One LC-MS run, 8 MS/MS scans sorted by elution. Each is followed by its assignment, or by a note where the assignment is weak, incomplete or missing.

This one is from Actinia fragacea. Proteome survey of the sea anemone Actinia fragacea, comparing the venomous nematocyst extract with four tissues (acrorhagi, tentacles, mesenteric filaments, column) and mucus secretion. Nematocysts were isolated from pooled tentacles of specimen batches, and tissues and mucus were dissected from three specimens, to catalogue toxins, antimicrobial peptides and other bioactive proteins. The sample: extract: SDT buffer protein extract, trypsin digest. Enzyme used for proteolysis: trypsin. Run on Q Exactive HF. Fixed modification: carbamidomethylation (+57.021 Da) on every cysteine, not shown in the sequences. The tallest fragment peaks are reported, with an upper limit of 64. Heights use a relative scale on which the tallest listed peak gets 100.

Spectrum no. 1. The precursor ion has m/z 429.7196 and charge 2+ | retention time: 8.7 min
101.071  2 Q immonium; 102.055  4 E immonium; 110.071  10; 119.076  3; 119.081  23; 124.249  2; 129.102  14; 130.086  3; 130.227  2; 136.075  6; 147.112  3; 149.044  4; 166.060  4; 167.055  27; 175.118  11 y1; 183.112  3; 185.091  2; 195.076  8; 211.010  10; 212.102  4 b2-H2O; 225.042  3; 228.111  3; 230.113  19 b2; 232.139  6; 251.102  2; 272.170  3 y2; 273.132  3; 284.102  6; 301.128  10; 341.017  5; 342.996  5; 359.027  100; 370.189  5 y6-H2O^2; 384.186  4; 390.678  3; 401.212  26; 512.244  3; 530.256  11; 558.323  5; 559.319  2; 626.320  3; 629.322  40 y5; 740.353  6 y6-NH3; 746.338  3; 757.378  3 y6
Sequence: TQELDPR [weak]
Neutral mass: 857.425 Da

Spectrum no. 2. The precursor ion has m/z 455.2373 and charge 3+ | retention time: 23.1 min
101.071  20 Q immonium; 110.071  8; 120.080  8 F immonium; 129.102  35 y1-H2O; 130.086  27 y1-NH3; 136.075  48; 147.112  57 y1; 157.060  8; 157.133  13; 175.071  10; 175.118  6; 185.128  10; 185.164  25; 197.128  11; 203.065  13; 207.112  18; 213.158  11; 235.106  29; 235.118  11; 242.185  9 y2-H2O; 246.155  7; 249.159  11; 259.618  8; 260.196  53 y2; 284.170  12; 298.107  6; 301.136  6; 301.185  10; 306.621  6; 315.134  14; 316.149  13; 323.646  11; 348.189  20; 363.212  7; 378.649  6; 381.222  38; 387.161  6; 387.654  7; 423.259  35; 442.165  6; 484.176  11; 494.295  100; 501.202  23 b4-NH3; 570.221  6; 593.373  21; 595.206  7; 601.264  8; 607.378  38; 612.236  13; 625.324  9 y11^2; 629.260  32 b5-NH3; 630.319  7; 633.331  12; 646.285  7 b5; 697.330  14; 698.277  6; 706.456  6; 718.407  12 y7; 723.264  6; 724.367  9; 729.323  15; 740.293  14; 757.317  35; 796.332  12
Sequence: NFQQQGNLSSLK [moderate]
Neutral mass: 1362.690 Da

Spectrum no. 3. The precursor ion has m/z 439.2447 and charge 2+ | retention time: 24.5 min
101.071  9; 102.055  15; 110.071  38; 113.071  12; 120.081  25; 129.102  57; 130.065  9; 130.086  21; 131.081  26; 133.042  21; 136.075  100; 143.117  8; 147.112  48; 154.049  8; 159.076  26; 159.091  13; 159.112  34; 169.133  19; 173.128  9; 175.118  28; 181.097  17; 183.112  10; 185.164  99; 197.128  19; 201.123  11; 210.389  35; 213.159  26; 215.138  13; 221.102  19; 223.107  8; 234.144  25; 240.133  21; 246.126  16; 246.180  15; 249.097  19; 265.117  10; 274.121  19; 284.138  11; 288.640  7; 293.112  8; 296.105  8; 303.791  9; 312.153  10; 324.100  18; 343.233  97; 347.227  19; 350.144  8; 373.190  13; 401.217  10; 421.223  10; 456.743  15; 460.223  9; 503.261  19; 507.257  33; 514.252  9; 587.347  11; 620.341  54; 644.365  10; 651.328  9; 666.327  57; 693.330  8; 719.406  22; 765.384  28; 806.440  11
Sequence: none found
Neutral mass: 876.475 Da

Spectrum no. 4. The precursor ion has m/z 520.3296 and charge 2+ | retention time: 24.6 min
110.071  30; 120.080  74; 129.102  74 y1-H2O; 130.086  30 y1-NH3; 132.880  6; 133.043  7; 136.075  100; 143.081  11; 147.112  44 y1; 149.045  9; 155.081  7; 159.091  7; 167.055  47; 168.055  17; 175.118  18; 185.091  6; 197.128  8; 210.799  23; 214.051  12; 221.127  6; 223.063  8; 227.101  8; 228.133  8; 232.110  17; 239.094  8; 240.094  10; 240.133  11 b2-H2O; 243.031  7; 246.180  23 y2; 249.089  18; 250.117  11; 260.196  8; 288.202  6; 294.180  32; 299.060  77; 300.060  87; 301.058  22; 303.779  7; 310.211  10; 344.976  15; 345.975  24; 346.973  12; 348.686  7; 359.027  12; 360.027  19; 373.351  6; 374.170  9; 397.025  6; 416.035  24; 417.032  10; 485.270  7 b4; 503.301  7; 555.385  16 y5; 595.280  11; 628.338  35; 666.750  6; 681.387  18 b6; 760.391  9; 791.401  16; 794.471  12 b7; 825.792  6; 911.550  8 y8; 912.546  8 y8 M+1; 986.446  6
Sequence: KENLPVIVK [strong]
Mods: none; Cleavages seen: 5 of 8; Neutral mass: 1038.645 Da

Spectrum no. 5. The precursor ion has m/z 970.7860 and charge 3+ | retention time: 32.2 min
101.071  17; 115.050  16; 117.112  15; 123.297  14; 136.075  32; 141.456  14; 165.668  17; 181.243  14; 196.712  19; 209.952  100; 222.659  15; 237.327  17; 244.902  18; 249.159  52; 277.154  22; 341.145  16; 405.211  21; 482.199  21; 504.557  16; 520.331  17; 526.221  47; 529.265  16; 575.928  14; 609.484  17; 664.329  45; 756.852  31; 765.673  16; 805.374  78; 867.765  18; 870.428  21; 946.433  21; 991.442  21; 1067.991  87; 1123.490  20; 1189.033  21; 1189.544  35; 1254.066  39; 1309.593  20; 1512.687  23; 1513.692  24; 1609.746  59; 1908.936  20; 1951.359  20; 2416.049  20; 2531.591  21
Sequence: none found
Neutral mass: 2909.336 Da

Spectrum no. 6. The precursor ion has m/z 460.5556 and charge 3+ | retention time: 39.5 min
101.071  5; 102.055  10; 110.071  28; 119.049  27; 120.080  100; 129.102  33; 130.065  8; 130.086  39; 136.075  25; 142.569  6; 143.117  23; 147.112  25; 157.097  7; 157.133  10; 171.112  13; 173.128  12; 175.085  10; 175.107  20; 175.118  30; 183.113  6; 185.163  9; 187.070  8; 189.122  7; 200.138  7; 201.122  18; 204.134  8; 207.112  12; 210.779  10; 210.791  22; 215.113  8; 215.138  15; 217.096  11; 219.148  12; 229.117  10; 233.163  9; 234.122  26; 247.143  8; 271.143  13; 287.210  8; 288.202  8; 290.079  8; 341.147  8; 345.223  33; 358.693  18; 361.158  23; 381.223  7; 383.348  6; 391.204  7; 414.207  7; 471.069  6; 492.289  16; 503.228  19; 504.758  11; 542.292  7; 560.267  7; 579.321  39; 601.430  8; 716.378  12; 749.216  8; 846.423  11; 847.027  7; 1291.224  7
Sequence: unknown
Neutral mass: 1378.645 Da

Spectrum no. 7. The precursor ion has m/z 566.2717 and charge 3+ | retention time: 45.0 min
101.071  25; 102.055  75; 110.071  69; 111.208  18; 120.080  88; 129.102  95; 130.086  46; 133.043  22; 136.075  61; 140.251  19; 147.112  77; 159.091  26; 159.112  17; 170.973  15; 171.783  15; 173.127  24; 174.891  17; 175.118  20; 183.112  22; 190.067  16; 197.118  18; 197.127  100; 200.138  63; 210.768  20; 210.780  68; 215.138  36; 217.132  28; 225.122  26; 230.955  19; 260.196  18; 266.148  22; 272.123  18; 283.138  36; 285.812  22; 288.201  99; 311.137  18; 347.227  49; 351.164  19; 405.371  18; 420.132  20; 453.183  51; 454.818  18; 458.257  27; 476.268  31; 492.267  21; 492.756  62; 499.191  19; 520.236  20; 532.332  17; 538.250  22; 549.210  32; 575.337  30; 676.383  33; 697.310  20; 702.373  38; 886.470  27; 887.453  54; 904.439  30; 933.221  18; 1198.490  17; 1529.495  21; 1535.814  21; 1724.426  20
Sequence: unidentified
Neutral mass: 1695.793 Da

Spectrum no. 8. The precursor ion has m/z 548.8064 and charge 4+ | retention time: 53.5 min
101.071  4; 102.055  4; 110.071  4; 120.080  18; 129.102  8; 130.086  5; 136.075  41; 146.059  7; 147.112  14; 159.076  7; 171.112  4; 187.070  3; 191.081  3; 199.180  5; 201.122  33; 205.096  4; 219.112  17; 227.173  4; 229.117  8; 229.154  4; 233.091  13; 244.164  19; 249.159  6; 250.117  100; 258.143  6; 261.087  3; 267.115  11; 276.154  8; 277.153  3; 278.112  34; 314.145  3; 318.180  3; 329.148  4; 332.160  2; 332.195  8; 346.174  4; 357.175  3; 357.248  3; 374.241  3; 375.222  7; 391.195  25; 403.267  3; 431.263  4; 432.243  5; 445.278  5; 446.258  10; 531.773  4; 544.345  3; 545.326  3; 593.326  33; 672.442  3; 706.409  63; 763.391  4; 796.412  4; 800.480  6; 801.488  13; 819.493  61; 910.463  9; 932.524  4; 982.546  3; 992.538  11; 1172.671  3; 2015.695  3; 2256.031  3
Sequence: no confident match
Neutral mass: 2191.196 Da